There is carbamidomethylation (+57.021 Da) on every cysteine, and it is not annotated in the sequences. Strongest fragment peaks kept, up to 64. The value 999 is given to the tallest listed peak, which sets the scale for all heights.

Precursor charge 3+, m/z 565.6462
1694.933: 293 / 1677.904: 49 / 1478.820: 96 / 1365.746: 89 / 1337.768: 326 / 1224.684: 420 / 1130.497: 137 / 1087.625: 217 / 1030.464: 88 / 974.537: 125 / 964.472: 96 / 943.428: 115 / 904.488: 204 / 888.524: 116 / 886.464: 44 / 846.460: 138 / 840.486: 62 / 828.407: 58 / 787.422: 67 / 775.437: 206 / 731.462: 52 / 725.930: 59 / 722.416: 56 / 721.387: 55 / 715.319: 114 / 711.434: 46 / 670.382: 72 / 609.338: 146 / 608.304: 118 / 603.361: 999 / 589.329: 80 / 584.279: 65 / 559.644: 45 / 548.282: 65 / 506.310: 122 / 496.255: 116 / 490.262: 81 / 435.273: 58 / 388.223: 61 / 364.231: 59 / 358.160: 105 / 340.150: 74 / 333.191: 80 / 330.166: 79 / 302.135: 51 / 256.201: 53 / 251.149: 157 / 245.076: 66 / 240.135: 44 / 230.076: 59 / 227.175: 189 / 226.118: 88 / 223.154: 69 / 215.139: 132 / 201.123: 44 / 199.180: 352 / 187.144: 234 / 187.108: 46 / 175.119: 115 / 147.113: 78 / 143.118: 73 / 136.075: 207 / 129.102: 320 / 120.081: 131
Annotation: {"120.08": "imm F", "175.12": "y1", "245.08": "b2", "330.17": "a3", "340.15": "b3-H2O", "358.16": "b3", "364.23": "int. ILH", "435.27": "y3", "506.31": "y4", "559.64": "precursor-H2O+++", "603.36": "y5", "608.30": "b5", "721.39": "b6", "725.93": "y12++", "731.46": "y6", "964.47": "b8", "974.54": "y8", "1087.63": "y9", "1224.68": "y10", "1337.77": "y11"}
Top candidate: [Formyl]-DTILHIQDKPALFR - about even / DT[Formyl]ILHIQDKPALFR - less likely
Positional isomers that this scan does not fully resolve.
Neutral mass: 1693.917 Da

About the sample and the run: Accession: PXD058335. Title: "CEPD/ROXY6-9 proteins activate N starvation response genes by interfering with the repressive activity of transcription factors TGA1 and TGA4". The biological material was derived from Arabidopsis thaliana. Sample conditions: strain: Col-0; material: root; treatment: biotin 150 µM, 1 h; extract: streptavidin pull-down of biotinylated proteins. Cleaved with trypsin. Source instrument: Q Exactive HF. Multiply charged fragments may be listed at their singly charged m/z, since the data were charge-deconvoluted.